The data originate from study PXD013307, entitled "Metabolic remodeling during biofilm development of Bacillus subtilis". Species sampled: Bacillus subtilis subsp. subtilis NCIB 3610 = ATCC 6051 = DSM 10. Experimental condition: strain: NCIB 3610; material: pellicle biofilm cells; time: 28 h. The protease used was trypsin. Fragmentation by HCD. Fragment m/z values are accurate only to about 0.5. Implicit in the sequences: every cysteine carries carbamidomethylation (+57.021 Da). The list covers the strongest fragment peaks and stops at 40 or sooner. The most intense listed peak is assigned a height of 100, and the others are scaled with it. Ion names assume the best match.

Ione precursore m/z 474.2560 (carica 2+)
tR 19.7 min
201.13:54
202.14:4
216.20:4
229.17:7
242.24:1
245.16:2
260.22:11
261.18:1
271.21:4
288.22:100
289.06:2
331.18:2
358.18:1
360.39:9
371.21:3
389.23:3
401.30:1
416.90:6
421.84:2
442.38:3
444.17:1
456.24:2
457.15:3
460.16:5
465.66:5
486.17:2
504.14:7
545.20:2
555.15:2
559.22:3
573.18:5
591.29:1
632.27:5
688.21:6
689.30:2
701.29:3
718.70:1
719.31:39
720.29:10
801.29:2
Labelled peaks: 260.22 y2, 389.23 y3, 504.14 y4, 632.27 y5, 719.31 y6, 360.39 y6²⁺, 229.17 b2, 444.17 b4, 559.22 b5, 688.21 b6, 801.29 b7, 371.21 y3-H2O, 701.29 y6-H2O, 201.13 a2, 288.22 a3, 689.30 b6 iso1, 720.29 y6 iso1
Peptide: DISKDELK, 99%
PTMs: none
Calculated mass: 946.4971 Da
Mass error: +0.3 ppm
Bonds covered: 6 of 7
Source protein: Phosphate-binding protein PstS (pstS, P46338)
Location: 135-142
Precursor neutral mass: 946.497 Da